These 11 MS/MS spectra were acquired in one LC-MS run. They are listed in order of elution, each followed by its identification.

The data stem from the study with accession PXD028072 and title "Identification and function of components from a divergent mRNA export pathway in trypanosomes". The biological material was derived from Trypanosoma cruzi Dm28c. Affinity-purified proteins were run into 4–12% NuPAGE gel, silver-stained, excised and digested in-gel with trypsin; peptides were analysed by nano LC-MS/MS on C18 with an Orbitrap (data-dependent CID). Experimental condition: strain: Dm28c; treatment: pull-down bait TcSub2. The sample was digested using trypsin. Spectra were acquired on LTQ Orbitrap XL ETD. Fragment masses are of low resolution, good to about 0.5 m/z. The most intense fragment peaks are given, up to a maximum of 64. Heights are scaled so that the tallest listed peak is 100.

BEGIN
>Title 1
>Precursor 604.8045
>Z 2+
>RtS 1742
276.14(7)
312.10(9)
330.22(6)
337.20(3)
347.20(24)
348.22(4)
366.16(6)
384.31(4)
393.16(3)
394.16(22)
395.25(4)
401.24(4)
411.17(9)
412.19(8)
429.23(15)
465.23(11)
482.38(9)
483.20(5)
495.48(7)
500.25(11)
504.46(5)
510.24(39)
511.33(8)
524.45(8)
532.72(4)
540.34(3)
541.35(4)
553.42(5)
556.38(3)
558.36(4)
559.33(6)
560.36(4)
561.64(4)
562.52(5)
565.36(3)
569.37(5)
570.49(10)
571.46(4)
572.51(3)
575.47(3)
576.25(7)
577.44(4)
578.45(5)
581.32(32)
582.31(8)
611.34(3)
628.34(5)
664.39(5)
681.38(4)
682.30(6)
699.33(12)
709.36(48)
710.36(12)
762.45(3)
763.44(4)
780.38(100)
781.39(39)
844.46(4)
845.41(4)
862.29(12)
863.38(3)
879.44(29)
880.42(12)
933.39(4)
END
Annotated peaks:
mz,ion
276.14,y2+
347.20,y3+
510.24,y4+
581.32,y5+
709.36,y6+
780.38,y7+
879.44,y8+
429.23,b5+
500.25,b6+
628.34,b7+
699.33,b8+
862.29,b9+
933.39,b10+
762.45,y7-H2O+
763.44,y7-NH3+
312.10,b4-H2O+
411.17,b5-H2O+
611.34,b7-NH3+
681.38,b8-H2O+
682.30,b8-NH3+
844.46,b9-H2O+
845.41,b9-NH3+
401.24,a5+
511.33,y4+ isotope
582.31,y5+ isotope
710.36,y6+ isotope
781.39,y7+ isotope
863.38,b9+ isotope
880.42,y8+ isotope
ID: GSGQVAQAYATR
Confidence: 0.99
Precursor error: -0.1 ppm
Intensity explained: 71%
Bonds covered: 7 of 11
Protein: 40S ribosomal protein S16 (TCDM_14278, V5BQ45)
Order not shown by the fragments: G1-Q4, T11-R12

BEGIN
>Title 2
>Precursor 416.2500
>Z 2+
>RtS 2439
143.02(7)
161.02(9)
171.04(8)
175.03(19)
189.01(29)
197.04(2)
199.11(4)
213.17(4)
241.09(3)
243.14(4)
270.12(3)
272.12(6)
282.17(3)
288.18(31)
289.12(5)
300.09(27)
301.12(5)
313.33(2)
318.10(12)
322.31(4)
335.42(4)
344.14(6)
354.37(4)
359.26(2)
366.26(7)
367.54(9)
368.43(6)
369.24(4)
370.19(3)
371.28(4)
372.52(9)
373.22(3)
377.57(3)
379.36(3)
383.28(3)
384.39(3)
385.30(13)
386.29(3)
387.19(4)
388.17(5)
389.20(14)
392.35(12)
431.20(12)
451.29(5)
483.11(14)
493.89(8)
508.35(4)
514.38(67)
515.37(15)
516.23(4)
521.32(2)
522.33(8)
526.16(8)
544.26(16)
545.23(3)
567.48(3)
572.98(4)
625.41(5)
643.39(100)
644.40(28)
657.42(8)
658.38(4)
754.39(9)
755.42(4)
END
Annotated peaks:
mz,ion
175.03,y1+
288.18,y2+
514.38,y4+
643.39,y5+
189.01,b2+
318.10,b3+
431.20,b4+
544.26,b5+
657.42,b6+
383.28,y3-H2O+
625.41,y5-H2O+
171.04,b2-H2O+
300.09,b3-H2O+
161.02,a2+
515.37,y4+ isotope
545.23,b5+ isotope
644.40,y5+ isotope
658.38,b6+ isotope
ID: TSELLLR
Confidence: 0.98
Precursor error: -0.9 ppm
Intensity explained: 62%
Bonds covered: 5 of 6
Order not shown by the fragments: T1-S2

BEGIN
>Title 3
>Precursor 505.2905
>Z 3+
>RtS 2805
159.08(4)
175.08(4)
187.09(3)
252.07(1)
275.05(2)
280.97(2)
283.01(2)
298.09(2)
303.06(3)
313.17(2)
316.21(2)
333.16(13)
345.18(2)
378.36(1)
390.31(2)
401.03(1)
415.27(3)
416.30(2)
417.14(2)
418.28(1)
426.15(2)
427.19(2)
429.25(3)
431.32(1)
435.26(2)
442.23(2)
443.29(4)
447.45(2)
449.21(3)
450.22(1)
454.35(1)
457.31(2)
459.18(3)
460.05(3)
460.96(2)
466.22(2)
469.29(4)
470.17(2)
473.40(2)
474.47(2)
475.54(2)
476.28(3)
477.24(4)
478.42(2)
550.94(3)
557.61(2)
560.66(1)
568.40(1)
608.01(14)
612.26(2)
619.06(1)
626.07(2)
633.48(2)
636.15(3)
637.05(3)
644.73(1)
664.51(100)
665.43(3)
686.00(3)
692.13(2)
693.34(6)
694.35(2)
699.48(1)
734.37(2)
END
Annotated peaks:
mz,ion
550.94,y10++
608.01,y11++
664.51,y12++
187.09,b2+
442.23,y4-H2O+
159.08,a2+
ID: SVLNLVEGNKLEAK
Confidence: 0.85
Precursor error: -1.0 ppm
Intensity explained: 48%
Bonds covered: 3 of 13
Protein: Uncharacterized protein (C4B63_4g515, A0A2V2VY74)
Order not shown by the fragments: S1-V2, L5-K14

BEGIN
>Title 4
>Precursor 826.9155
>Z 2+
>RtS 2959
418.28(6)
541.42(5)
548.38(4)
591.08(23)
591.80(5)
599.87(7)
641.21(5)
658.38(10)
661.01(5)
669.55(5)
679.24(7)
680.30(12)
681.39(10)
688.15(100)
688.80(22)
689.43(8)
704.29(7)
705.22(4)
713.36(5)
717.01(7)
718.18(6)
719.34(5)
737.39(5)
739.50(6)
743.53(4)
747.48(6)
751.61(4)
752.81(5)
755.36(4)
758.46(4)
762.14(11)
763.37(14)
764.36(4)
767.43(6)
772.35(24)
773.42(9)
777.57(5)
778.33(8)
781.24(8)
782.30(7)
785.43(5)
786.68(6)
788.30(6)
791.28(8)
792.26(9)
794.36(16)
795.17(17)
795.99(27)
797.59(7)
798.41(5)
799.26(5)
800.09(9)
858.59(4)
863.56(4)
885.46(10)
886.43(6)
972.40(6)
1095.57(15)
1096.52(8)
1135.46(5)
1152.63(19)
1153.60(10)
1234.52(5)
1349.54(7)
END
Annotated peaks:
mz,ion
658.38,y6+
772.35,y7+
885.46,y8+
1095.57,y10+
548.38,y10++
1152.63,y11+
755.36,y7-NH3+
863.56,b9-H2O+
773.42,y7+ isotope
886.43,y8+ isotope
1096.52,y10+ isotope
1153.60,y11+ isotope
ID: SLDGQGPLLNSTNSHL
Confidence: 0.90
Precursor error: -0.1 ppm
Intensity explained: 20%
Bonds covered: 5 of 15
Protein: FAD-binding PCMH-type domain-containing protein (TCDM_05168, V5BEU1)
Order not shown by the fragments: S1-Q5, P7-L8, S11-L16

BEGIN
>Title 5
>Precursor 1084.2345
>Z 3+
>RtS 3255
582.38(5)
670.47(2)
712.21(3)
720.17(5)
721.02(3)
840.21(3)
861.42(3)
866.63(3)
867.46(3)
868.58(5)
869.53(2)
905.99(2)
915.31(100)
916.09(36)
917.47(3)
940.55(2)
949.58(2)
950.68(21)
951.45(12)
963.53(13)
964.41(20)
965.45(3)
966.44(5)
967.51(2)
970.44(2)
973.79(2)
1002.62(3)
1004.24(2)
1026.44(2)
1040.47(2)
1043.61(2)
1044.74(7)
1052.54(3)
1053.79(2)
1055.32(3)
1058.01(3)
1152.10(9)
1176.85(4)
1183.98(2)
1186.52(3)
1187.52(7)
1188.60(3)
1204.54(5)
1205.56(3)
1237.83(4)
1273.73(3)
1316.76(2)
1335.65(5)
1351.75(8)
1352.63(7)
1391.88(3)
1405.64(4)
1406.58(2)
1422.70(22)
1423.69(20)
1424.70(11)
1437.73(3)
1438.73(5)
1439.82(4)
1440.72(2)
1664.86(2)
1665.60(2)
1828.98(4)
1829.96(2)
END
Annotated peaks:
mz,ion
670.47,y6+
868.58,y8+
866.63,y17++
1828.98,y18+
915.31,y18++
1043.61,y21++
582.38,b5+
1351.75,b13+
1422.70,b14+
861.42,b8-H2O+
950.68,y19++ or b9+
869.53,y8+ isotope
1352.63,b13+ isotope
1423.69,b14+ isotope
1829.96,y18+ isotope
ID: VEPQQPVTANTSVAPPPVPTVDSAPTPTPEVK
Confidence: 0.90
Precursor error: +1.5 ppm
Intensity explained: 46%
Bonds covered: 7 of 31
Protein: LsmAD domain-containing protein (TCDM_03319, V5DKQ2)
Order not shown by the fragments: V1-Q5, P6-T11, S12-V13, P16-A24, P25-T26, P27-K32

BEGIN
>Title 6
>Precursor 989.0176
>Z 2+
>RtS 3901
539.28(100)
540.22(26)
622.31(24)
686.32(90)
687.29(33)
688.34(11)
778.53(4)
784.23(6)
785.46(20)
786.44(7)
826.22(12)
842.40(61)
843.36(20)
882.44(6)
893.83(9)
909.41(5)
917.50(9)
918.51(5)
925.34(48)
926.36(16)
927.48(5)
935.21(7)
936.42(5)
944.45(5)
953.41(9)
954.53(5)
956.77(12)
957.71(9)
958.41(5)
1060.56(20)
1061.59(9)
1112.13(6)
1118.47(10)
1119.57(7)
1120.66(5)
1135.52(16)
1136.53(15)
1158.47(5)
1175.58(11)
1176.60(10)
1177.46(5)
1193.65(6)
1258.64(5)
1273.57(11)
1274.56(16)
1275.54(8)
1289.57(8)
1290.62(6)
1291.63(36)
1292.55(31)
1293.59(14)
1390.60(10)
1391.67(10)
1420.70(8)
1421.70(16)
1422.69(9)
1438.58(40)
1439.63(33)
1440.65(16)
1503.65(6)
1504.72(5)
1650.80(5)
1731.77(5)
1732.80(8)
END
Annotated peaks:
mz,ion
539.28,y5+
686.32,y6+
842.40,y8+
1060.56,y10+
1175.58,y11+
1289.57,y12+
1390.60,y13+
1503.65,y14+
1650.80,y15+
826.22,y15++
882.44,y16++
688.34,b6+
917.50,b8+
1135.52,b10+
1291.63,b12+
1438.58,b13+
1731.77,b16+
1158.47,y11-NH3+
1118.47,b10-NH3+
1273.57,b12-H2O+
1274.56,b12-NH3+
1420.70,b13-H2O+
1421.70,b13-NH3+
785.46,y7+ or b7-NH3+
540.22,y5+ isotope
687.29,y6+ isotope
843.36,y8+ isotope
918.51,b8+ isotope
1061.59,y10+ isotope
1119.57,b10-NH3+ isotope
1176.60,y11+ isotope
1275.54,b12-NH3+ isotope
1290.62,y12+ isotope
1292.55,b12+ isotope
1391.67,y13+ isotope
1422.69,b13-NH3+ isotope
1439.63,b13+ isotope
1504.72,y14+ isotope
ID: NVIFLTNDAFGVM(+15.99)PPVAR
Confidence: 0.99
Precursor error: +0.8 ppm
Intensity explained: 74%
Bonds covered: 11 of 17
Order not shown by the fragments: N1-V2, A9-F10, G11-V12, P14-V16, A17-R18

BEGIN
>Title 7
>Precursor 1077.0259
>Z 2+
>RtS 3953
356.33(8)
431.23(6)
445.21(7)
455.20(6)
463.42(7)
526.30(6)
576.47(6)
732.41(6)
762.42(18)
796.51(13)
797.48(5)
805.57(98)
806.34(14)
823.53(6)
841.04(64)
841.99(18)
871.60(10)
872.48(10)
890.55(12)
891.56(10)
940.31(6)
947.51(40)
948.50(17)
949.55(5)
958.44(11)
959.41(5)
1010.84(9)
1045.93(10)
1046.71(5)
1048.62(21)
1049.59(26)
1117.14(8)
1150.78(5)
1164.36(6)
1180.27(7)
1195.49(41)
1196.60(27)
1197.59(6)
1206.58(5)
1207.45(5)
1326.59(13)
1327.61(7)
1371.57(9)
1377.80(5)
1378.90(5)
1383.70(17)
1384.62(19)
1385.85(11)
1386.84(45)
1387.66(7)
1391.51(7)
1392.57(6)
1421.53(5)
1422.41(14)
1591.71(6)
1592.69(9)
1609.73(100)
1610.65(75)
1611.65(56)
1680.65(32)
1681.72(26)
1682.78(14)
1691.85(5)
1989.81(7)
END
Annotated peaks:
mz,ion
463.42,y4+
576.47,y5+
762.42,y7+
890.55,y8+
947.51,y9+
1048.62,y10+
1195.49,y11+
1326.59,y12+
1383.70,y13+
1609.73,y15+
805.57,y15++
1680.65,y16+
841.04,y16++
958.44,b9+
1206.58,b11+
1391.51,b13+
1591.71,y15-H2O+
1592.69,y15-NH3+
796.51,y15-H2O++
356.33,b3-H2O+
455.20,b4-H2O+
526.30,b5-H2O+
940.31,b9-H2O+
1989.81,b19-NH3+
948.50,y9+ isotope
959.41,b9+ isotope
1196.60,y11+ isotope
1207.45,b11+ isotope
1327.61,y12+ isotope
1392.57,b13+ isotope
1610.65,y15+ isotope
1681.72,y16+ isotope
ID: ELMVAPEGMFTGQSVLC(+57.02)GVK
Confidence: 0.99
Precursor error: +0.3 ppm
Intensity explained: 66%
Bonds covered: 11 of 19
Order not shown by the fragments: E1-V4, P6-E7, S14-V15, C17-K20

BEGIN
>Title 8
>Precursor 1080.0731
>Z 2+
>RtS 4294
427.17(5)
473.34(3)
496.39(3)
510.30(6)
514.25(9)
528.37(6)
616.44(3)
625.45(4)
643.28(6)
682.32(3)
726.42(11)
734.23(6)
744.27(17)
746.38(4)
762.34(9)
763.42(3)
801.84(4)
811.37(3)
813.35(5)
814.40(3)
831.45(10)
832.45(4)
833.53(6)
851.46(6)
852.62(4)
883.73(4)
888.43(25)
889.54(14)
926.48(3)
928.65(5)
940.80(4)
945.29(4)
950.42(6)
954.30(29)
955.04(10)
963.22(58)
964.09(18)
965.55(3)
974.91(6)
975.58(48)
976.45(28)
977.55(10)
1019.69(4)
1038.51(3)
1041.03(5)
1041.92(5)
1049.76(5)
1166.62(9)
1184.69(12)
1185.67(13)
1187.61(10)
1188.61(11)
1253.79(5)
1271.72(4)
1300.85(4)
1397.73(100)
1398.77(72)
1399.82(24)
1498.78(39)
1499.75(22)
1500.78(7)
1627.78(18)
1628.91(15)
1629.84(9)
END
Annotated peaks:
mz,ion
473.34,y4+
831.45,y7+
888.43,y8+
975.58,y9+
1187.61,y11+
1300.85,y12+
1397.73,y13+
1498.78,y14+
1627.78,y15+
963.22,y18++
762.34,b7+
1184.69,b11+
1271.72,b12+
813.35,y7-H2O+
514.25,b5-H2O+
643.28,b6-H2O+
744.27,b7-H2O+
1166.62,b11-H2O+
1253.79,b12-H2O+
763.42,b7+ isotope
832.45,y7+ isotope
889.54,y8+ isotope
976.45,y9+ isotope
1398.77,y13+ isotope
1499.75,y14+ isotope
1628.91,y15+ isotope
ID: FSPSLETPLIVSGGWDNLVK
Confidence: 0.99
Precursor error: +0.3 ppm
Intensity explained: 67%
Bonds covered: 10 of 19
Protein: Activated protein kinase C receptor homolog (TCDM_07871, V5BDQ2)
Order not shown by the fragments: F1-S2, P3-L5, I10-V11, G14-D16, N17-K20

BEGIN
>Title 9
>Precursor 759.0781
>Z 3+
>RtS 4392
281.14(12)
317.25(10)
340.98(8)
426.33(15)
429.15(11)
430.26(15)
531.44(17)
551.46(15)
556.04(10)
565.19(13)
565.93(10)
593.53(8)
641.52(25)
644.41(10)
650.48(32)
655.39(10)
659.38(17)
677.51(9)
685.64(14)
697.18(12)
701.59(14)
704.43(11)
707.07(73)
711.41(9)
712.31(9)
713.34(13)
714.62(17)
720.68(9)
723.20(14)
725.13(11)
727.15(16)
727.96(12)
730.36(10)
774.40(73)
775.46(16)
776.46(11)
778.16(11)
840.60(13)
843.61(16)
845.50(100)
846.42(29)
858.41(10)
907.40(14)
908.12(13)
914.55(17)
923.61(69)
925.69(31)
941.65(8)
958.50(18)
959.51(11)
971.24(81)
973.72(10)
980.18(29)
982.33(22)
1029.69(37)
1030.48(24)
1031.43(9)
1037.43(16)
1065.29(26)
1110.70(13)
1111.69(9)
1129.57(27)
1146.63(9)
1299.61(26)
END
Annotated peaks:
mz,ion
317.25,y3+
430.26,y4+
531.44,y5+
659.38,y6+
774.40,y7+
845.50,y8+
958.50,y9+
1146.63,y11+
925.69,y18++
982.33,y19++
426.33,b5+
858.41,b9+
1129.57,b12+
923.61,b19++
980.18,b20++
1029.69,b21++
1065.29,b22++
1299.61,b14-H2O+
650.48,b14-H2O++
707.07,b15-H2O++
914.55,b19-H2O++
971.24,b20-H2O++
775.46,y7+ isotope
846.42,y8+ isotope
959.51,y9+ isotope
ID: IAAGIFDGLGDVSTLADQTIVAK
Confidence: 0.99
Precursor error: +0.8 ppm
Intensity explained: 63%
Bonds covered: 13 of 22
Protein: Acetyl-coenzyme A synthetase (TCDM_08350, V5ASG2)
Order not shown by the fragments: I1-G4, F6-L9, G10-V12, S13-T14

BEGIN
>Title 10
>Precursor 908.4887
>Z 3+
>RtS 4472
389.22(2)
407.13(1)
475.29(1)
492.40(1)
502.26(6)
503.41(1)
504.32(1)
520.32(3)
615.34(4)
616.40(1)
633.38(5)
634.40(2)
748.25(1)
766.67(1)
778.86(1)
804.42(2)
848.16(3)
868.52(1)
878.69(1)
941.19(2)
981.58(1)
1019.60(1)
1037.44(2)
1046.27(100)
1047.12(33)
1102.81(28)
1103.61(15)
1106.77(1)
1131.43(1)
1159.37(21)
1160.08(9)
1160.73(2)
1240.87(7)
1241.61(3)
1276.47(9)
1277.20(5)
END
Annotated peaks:
mz,ion
848.16,y16++
941.19,y18++
1046.27,y20++
1102.81,y21++
1159.37,y22++
1240.87,y23++
1276.47,y24++
520.32,b5+
633.38,b6+
502.26,b5-H2O+
503.41,b5-H2O+ isotope
634.40,b6+ isotope
ID: TAAYLIPLVSSILSNVTPNHQGQGSR
Confidence: 0.90
Precursor error: +1.5 ppm
Intensity explained: 67%
Bonds covered: 7 of 25
Protein: Probable eukaryotic initiation factor 4A (TCDM_00483, V5BS80)
Order not shown by the fragments: T1-A2, P7-L8, V9-S10, S11-R26

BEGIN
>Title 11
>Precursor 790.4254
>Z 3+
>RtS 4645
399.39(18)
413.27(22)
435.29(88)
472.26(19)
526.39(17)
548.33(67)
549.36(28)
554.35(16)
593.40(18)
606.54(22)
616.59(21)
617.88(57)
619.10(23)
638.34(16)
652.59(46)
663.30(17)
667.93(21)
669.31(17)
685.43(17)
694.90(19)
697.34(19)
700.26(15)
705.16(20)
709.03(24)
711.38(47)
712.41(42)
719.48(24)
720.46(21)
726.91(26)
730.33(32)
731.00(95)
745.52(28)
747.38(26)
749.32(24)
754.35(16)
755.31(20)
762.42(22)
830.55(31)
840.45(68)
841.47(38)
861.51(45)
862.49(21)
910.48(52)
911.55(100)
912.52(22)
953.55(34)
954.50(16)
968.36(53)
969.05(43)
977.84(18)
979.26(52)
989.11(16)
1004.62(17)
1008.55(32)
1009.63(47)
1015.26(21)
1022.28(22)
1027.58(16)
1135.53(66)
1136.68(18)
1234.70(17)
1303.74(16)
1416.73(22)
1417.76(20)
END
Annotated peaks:
mz,ion
435.29,y3+
548.33,y4+
711.38,y5+
840.45,y6+
953.55,y7+
1234.70,y10+
617.88,y10++
730.33,y12++
979.26,y17++
413.27,b3+
910.48,b8+
1135.53,b10+
1303.74,b12+
652.59,b12++
1416.73,b13+
709.03,b13++
911.55,b16++
968.36,b17++
549.36,y4+ isotope
841.47,y6+ isotope
954.50,y7+ isotope
1136.68,b10+ isotope
1417.76,b13+ isotope
ID: LWLPADDVPQPAILEYIPYR
Confidence: 0.90
Precursor error: +3.2 ppm
Intensity explained: 49%
Bonds covered: 9 of 19
Protein: Dipeptidyl-peptidase (TCDM_06384, V5BL63)
Order not shown by the fragments: L1-L3, P4-V8, P9-Q10, P11-A12, P18-R20